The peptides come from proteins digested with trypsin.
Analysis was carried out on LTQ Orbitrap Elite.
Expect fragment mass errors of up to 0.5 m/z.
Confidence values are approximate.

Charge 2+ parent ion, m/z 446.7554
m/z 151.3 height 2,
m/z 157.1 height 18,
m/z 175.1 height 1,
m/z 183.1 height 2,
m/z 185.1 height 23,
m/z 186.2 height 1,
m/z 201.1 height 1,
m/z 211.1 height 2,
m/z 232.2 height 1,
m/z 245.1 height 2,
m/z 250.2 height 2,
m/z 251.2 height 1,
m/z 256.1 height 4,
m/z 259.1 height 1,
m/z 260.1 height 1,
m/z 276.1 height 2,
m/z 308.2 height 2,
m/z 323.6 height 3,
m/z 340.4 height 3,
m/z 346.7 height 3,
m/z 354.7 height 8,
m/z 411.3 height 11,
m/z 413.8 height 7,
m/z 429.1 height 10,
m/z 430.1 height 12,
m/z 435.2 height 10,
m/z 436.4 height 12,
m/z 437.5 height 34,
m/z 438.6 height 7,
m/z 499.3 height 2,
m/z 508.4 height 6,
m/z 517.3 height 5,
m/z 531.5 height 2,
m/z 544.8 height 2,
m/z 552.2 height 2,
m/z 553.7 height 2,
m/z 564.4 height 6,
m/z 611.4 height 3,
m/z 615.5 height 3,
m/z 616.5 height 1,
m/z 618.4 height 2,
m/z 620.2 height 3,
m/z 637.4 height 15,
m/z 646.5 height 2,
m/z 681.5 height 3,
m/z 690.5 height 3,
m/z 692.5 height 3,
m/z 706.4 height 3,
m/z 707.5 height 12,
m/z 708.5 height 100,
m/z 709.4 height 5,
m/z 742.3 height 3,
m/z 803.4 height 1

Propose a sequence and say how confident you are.
ALAENSGVK(+4)
Reliability: 99%

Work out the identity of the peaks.
a2 157.1; b2 185.1; y2 250.2; b3 256.1; y7 2+ 354.7; y8 2+ 411.3; prec-H2O 2+ 437.5; b5 499.3; y5 508.4; y6 637.4; y7-H2O 690.5; y7 708.5; y7 isotope 709.4; b8 742.3

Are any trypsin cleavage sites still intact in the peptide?
None present.

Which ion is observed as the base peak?
Ion: y7. m/z: 708.5. Corresponds to the last 7 residues (AENSGVK), charge 1+.

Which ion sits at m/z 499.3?
The signal at m/z 499.3 corresponds to b5, namely the first 5 residues (ALAEN), charge 1+.